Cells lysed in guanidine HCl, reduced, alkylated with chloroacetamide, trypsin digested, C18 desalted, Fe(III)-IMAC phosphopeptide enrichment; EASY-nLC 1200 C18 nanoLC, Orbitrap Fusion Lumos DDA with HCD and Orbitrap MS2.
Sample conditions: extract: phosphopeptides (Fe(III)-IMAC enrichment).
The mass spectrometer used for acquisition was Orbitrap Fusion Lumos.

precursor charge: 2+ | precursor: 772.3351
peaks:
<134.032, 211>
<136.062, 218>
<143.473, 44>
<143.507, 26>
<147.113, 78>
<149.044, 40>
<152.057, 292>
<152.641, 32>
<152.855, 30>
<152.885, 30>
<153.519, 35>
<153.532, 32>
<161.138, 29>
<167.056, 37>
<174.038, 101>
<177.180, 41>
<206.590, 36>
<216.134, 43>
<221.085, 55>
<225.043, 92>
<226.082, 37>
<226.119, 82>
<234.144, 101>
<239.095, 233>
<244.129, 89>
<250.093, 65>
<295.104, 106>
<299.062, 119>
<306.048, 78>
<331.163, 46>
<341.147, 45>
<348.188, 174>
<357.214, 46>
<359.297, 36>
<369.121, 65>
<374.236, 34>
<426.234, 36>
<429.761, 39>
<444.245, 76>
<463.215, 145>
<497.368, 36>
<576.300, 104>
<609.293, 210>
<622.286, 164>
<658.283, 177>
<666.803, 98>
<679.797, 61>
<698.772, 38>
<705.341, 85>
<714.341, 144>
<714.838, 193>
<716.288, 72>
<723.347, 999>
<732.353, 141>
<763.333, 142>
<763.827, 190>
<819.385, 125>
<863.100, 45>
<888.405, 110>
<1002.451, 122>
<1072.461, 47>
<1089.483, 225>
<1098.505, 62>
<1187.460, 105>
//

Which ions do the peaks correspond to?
{"147.113": "y1", "234.144": "y2", "348.188": "y3", "463.215": "y4", "576.300": "y5", "705.341": "y6", "819.385": "y7", "1187.460": "y10", "658.283": "y11 2+", "357.214": "b3", "444.245": "b4", "216.134": "y2-H2O", "331.163": "y3-NH3", "888.405": "y8-H3PO4", "1002.451": "y9-H3PO4", "1089.483": "y10-H3PO4", "609.293": "y11-H3PO4 2+", "666.803": "y12-H3PO4 2+", "426.234": "b4-H2O", "1098.505": "b10-H3PO4", "723.347": "precursor-H3PO4 2+", "763.333": "precursor-H2O 2+", "763.827": "precursor-NH3 2+", "244.129": "DK internal"}

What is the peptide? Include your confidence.
* IDKSNS[Phospho]NELDNSK [secure]

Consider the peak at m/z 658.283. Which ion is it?
mz=658.283; ion=y11 2+; description=the last 11 residues (KSNSNELDNSK), charge 2+

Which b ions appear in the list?
b3 and b4.

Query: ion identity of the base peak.
The ion precursor-H3PO4 2+ gives the peak at m/z 723.347; it corresponds to the whole peptide after loss of phosphoric acid.